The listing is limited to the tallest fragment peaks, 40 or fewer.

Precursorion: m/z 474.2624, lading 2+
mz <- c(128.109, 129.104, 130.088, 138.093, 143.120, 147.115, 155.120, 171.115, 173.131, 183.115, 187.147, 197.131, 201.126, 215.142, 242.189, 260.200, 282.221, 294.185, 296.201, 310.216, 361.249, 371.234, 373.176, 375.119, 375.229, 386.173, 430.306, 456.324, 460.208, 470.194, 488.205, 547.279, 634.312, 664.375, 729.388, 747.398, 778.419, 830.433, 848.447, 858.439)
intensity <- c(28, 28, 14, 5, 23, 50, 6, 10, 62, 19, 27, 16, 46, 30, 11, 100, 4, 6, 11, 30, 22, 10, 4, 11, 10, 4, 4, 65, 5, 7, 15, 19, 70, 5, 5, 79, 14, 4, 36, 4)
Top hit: VTLSGDDLK 99%
Chemical formula: C40H70N10O16
Calculated mass: 946.4971 Da
Explained intensity: 71%
Cleavages seen: 7 of 8
Species: Carnobacterium divergens
Measured neutral mass: 946.510 Da
Residues whose order the peaks leave open: G5-D6
Peak assignments: y1 147.115, y2 260.200, y3 375.229, y5 547.279, y6 634.312, y7 747.398, y8 848.447, b2 201.126, y1-H2O 129.104, y1-NH3 130.088, y2-H2O 242.189, y7-H2O 729.388, y8-H2O 830.433, b2-H2O 183.115, b3-H2O 296.201, a2 173.131, internal TL-CO 187.147, internal TL-H2O 197.131, internal TL 215.142, internal LSGD 373.176, internal SGDD 375.119

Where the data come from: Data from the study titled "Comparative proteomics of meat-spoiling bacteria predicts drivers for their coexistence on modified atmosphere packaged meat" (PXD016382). Recorded for this sample: material: bacterial cells; medium: meat simulation medium; time: exponential growth phase. The digestion used trypsin. Spectra were recorded on Q Exactive HF-X using HCD fragmentation.